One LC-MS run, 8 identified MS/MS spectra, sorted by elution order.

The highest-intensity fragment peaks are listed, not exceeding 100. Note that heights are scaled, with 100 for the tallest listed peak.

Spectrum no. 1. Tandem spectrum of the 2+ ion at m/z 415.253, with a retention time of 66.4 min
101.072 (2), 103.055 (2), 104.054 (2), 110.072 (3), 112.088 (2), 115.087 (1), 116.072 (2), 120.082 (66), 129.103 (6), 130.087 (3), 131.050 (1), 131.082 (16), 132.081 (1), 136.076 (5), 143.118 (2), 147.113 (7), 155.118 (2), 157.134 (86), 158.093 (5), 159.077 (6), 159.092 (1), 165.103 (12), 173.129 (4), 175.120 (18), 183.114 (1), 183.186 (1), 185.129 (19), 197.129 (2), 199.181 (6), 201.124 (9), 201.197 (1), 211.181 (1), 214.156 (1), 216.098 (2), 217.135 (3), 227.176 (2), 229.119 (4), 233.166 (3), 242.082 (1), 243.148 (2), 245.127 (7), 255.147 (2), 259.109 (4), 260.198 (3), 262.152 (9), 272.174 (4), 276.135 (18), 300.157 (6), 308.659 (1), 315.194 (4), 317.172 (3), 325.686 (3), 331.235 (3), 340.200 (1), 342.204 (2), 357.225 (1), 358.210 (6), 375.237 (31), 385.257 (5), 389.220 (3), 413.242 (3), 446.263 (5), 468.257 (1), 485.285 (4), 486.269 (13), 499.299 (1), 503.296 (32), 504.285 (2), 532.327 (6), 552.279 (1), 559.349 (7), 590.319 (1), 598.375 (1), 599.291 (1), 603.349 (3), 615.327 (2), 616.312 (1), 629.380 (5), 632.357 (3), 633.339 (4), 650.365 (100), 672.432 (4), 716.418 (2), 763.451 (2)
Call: ISPFLPR - high, 99%
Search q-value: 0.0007; Source protein: S-adenosylmethionine-dependent methyltransferase (CAALFM_CR04150WA, A0A1D8PSP9); Position in protein: 15-21
Explained peaks: y1 175.12, y2 272.17, y3 385.26, y4 532.33, y5 629.38, y5^2 315.19, y6 716.42, b2 201.12, y1-NH3 158.09, y2-NH3 255.15, b2-H2O 183.11, a2 173.13, immonium R-NH3 112.09, immonium F 120.08

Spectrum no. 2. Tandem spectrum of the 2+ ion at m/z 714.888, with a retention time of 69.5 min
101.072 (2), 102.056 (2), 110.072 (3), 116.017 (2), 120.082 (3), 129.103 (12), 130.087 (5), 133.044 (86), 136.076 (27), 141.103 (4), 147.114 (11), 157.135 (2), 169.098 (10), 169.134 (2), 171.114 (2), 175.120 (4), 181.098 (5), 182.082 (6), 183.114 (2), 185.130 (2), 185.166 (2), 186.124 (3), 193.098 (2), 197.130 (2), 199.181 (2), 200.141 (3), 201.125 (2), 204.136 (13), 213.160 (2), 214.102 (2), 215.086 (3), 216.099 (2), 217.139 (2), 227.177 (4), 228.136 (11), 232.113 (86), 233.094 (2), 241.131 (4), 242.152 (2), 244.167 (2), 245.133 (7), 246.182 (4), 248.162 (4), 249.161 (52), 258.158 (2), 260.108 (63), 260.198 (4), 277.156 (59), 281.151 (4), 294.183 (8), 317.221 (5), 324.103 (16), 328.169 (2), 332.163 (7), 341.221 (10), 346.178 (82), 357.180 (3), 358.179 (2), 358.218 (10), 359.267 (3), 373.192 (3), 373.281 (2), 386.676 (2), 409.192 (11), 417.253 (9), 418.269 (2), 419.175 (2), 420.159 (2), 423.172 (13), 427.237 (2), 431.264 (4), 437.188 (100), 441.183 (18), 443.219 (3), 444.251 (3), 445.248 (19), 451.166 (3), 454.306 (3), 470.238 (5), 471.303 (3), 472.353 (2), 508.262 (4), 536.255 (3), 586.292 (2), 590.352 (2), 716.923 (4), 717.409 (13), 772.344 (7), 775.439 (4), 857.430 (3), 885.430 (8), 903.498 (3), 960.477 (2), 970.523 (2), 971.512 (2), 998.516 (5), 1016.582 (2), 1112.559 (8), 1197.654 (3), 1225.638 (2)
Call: TRPDGMNIINIGK - fairly high, 90%
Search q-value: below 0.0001; Source protein: Small ribosomal subunit protein uS2 (RPS0, O42817); Position in protein: 40-52
Explained peaks: y1 147.11, y2 204.14, y3 317.22, y4 431.26, b2 258.16, b4 470.24, b7 772.34, b7^2 386.68, b8 885.43, b8^2 443.22, b9 998.52, b10 1112.56, b11 1225.64, y1-H2O 129.10, y1-NH3 130.09, y2-H2O 186.12, b2-NH3 241.13, a8 857.43, a9 970.52, a11 1197.65

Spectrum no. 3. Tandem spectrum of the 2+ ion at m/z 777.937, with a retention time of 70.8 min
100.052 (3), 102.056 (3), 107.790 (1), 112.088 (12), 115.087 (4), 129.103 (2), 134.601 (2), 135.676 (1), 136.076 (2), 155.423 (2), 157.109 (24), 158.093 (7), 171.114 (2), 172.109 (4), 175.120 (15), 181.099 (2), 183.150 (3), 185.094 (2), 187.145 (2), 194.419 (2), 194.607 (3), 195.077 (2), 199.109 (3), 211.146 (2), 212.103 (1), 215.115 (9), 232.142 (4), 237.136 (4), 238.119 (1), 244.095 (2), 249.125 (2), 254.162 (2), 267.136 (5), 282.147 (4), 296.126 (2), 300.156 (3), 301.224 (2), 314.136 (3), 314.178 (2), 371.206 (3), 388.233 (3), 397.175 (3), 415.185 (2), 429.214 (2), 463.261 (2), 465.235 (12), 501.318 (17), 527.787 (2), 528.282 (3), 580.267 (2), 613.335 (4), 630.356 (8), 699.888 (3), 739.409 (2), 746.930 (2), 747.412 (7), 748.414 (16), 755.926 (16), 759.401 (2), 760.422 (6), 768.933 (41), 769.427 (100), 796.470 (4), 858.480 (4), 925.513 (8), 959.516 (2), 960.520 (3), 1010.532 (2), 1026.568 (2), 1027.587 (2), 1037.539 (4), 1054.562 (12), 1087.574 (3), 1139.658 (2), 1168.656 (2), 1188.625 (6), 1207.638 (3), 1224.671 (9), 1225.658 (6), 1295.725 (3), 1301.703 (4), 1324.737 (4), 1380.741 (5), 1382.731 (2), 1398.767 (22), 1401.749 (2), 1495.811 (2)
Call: RPITQTVEELGVGR - high, 99%
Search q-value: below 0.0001; Source protein: Uncharacterized protein (CAALFM_C102650WA, A0A1D8PCU5); Position in protein: 182-195
Explained peaks: y1 175.12, y2 232.14, y4 388.23, y5 501.32, y6 630.36, y7 759.40, y8 858.48, y9 959.52, y10 1087.57, y11 1188.63, y12 1301.70, y13 1398.77, y13^2 699.89, b2 254.16, b7 796.47, b8 925.51, b8^2 463.26, b9 1054.56, b9^2 527.79, b11 1224.67, b13 1380.74, y1-H2O 157.11, y1-NH3 158.09, y2-NH3 215.12, y3-NH3 314.18, y4-NH3 371.21, y6-NH3 613.34, b2-NH3 237.14, b9-NH3 1037.54, b11-NH3 1207.64, a9 1026.57, p-H2O^2 768.93, p-NH3^2 769.43, int LG 171.11, int PI-CO 183.15, int PI 211.15, int ELG-H2O 282.15, int ELG 300.16, immonium E 102.06, immonium R-NH3 112.09

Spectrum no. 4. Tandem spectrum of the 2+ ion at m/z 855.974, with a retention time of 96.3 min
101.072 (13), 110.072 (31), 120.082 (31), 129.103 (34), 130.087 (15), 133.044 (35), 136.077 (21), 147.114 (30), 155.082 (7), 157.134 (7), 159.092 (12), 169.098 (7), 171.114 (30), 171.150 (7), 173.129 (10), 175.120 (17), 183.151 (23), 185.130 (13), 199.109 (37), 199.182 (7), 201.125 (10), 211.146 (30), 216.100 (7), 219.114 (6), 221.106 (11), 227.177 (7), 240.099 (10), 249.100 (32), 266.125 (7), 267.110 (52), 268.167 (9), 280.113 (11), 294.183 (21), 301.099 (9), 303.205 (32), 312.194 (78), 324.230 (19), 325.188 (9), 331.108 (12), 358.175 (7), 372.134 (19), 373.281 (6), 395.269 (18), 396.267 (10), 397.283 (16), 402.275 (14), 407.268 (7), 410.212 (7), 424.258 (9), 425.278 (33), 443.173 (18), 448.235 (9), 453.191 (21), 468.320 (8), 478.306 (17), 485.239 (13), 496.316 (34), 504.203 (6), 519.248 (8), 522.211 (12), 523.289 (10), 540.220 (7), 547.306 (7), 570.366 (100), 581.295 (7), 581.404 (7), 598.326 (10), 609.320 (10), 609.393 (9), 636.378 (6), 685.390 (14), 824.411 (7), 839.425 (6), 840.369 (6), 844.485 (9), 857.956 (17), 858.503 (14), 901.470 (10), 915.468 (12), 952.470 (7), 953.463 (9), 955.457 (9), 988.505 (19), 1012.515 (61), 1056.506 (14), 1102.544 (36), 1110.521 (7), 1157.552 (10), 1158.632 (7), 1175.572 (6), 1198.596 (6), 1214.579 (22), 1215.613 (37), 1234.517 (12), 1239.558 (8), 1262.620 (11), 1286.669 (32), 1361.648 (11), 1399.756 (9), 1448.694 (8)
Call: TPLLALNSTDDPAVGVK - high, 99%
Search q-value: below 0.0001; Source protein: Medium-chain fatty acid ethyl ester synthase/esterase (EHT1, A0A1D8PD05); Position in protein: 359-375
Explained peaks: y1 147.11, y3 303.21, y4 402.28, y6 570.37, y7 685.39, y9 901.47, y10 988.51, y11 1102.54, y13 1286.67, y14 1399.76, b2 199.11, b3 312.19, b4 425.28, b5 496.32, y1-H2O 129.10, y1-NH3 130.09, y12-NH3 1198.60, b3-H2O 294.18, b4-H2O 407.27, b5-H2O 478.31, a2 171.11, a4 397.28, a5 468.32, int PAV 268.17, int PLL 324.23, int PAVG 325.19, int PLLA 395.27, int PAVGV 424.26

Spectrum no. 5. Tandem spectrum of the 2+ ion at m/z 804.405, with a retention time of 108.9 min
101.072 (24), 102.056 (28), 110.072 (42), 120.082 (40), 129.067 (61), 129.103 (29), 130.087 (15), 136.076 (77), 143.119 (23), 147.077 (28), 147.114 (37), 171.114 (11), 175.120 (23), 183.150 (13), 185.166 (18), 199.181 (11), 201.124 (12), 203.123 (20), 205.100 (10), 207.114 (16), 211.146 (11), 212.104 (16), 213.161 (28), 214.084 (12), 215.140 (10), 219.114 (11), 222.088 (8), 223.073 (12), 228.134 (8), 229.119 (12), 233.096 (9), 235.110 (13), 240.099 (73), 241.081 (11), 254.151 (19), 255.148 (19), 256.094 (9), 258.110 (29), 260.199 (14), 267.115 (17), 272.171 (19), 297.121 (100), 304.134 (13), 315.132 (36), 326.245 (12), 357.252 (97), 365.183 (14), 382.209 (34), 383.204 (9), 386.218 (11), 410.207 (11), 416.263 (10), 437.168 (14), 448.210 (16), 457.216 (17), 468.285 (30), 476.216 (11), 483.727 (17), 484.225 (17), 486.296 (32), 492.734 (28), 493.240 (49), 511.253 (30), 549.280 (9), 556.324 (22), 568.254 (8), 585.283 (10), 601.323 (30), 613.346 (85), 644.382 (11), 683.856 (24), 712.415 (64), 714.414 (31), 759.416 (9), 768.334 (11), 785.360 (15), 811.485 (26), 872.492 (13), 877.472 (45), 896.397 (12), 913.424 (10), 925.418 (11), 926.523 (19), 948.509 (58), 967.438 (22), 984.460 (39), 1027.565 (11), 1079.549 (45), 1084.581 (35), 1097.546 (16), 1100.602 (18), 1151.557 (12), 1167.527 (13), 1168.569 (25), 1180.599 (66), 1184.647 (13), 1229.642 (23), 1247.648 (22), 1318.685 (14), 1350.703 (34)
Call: EQGLTMAYLDEPLK - high, 99%
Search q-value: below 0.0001; Source protein: Phenylalanine--tRNA ligase, mitochondrial (MSF1, Q5AD28); Position in protein: 246-259
Explained peaks: y1 147.11, y2 260.20, y3 357.25, y4 486.30, y5 601.32, y6 714.41, y7 877.47, y8 948.51, y9 1079.55, y10 1180.60, y12 1350.70, b2 258.11, b3 315.13, y1-H2O 129.10, y1-NH3 130.09, y4-H2O 468.29, b2-H2O 240.10, b2-NH3 241.08, b3-H2O 297.12, b4-H2O 410.21, b5-H2O 511.25, a1 102.06, int TMA 304.13, immonium Q 101.07, immonium Y 136.08

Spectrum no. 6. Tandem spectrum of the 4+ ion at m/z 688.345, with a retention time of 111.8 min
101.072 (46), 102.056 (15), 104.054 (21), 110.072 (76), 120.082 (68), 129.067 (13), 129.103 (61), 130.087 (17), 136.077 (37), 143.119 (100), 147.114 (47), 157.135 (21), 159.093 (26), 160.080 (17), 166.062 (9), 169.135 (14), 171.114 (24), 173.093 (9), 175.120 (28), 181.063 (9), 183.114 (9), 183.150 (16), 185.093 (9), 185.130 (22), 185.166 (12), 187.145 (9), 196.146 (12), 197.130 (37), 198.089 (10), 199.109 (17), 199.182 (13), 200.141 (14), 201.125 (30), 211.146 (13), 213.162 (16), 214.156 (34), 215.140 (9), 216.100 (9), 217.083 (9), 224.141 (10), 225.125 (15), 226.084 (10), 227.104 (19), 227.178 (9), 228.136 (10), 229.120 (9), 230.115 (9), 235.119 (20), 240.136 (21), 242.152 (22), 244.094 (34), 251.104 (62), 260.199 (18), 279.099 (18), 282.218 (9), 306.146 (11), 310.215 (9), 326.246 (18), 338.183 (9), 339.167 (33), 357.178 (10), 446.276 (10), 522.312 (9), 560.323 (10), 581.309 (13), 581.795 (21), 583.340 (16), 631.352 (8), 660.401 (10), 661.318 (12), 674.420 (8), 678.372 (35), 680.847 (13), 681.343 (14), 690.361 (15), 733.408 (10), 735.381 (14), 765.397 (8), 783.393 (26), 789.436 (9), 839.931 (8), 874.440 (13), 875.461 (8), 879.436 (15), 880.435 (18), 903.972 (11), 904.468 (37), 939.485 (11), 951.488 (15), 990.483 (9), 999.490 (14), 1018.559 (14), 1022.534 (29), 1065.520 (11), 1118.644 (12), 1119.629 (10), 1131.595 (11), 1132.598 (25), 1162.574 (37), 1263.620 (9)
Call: GIQDIPEPHSIYHTPWNNESLFR - fairly high, 90%
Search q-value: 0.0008; Source protein: Polyamine oxidase (CAALFM_C402040WA, Q5AMQ8); Position in protein: 384-406
Explained peaks: y1 175.12, y4 522.31, y6 765.40, y7 879.44, y8 1065.52, y9 1162.57, y9^2 581.80, y10 1263.62, y16^2 999.49, b2 171.11, y16-H2O^2 990.48, a2 143.12, int HSI 338.18, int IQD 357.18, immonium Q 101.07, immonium E 102.06, immonium H 110.07, immonium F 120.08, immonium Y 136.08, immonium W 159.09

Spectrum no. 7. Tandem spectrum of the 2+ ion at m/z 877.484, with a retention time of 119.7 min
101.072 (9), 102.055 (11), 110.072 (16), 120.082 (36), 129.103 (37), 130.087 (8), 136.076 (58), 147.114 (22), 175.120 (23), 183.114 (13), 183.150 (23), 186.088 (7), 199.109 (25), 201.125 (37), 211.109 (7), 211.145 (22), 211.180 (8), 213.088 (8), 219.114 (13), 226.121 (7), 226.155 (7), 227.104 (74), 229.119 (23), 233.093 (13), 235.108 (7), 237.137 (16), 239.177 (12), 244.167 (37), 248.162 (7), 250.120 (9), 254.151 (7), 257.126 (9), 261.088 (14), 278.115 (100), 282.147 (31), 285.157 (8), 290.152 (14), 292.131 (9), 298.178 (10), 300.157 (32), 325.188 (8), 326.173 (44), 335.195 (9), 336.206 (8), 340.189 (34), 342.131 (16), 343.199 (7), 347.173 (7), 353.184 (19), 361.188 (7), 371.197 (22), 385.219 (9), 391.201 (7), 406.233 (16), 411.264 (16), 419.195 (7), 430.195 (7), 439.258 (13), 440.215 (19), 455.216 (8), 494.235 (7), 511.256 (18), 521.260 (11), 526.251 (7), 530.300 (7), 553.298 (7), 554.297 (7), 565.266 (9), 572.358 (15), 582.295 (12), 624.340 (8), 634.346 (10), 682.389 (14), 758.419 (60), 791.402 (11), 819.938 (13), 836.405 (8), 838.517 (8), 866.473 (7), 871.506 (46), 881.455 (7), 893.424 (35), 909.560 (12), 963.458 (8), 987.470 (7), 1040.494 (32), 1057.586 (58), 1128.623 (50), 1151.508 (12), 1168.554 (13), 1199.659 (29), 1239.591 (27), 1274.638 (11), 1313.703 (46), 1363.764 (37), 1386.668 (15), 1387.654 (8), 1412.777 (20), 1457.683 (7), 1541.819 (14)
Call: YNIPDEIALQVITHK - fairly high, 90%
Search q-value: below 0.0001; Source protein: Mitochondrial 54S ribosomal protein YmL15 (CAALFM_C112610WA, Q59M32); Position in protein: 69-83
Explained peaks: y1 147.11, y3 385.22, y7 838.52, y8 909.56, y12 1363.76, y12^2 682.39, b2 278.12, b3 391.20, y1-H2O 129.10, y1-NH3 130.09, b2-NH3 261.09, a2 250.12, immonium Q 101.07, immonium E 102.06, immonium H 110.07, immonium Y 136.08
Likely also present: IPEVNAAWLGEQGVIR [z=2] - y1 175.12, b2 211.15, b3 340.19, b4 439.26, b5 553.30, y5 572.36, b6 624.34, y7 758.42, y8 871.51, b8 881.46, y9 1057.59, y10 1128.62, y11 1199.66, y12 1313.70, y13 1412.78, y14 1541.82

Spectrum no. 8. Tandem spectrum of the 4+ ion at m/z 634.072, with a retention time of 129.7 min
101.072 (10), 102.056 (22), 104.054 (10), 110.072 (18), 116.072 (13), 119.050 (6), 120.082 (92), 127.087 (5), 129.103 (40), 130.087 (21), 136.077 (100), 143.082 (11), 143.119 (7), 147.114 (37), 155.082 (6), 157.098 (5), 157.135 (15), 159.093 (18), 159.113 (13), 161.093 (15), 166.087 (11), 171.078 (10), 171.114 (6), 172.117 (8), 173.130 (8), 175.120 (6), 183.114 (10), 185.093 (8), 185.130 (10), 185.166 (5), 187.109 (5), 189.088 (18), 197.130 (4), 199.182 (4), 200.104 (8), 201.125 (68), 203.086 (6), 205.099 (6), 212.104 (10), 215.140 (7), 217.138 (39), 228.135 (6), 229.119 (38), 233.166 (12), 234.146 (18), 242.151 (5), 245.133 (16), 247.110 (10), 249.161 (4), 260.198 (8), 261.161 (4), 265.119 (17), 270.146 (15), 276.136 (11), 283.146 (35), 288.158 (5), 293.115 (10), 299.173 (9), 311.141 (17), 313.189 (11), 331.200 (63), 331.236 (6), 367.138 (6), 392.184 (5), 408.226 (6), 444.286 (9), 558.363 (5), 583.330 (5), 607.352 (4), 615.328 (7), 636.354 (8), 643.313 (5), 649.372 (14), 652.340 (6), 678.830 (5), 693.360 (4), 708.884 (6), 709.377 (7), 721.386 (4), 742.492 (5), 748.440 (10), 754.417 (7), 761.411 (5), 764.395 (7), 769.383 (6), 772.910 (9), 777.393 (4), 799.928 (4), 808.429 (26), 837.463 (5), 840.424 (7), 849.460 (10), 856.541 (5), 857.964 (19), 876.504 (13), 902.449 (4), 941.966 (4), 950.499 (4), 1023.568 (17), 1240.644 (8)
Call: VEYFIDNHFKPNFQFYLPSK - high, 99%
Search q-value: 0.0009; Source protein: PhoD-like phosphatase domain-containing protein (CAALFM_C504950CA, A0A1D8PP33); Position in protein: 151-170
Explained peaks: y1 147.11, y2 234.15, y3 331.20, y4 444.29, y5 607.35, y6 754.42, y10 1240.64, b2 229.12, b3 392.18, b5 652.34, y1-H2O 129.10, y1-NH3 130.09, y3-H2O 313.19, y3-H2O^2 157.10, a2 201.13, int DNH 367.14, immonium Q 101.07, immonium E 102.06, immonium H 110.07, immonium F 120.08, immonium Y 136.08

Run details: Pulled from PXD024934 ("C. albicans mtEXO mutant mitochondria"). Taxonomy: Candida albicans. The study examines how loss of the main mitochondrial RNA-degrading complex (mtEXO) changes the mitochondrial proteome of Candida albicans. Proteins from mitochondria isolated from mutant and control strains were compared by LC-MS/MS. Recorded for this sample: material: isolated mitochondria; extract: FASP trypsin digest. Protease for the digest: trypsin. Mass spectrometer LTQ Orbitrap Elite, fragmentation HCD.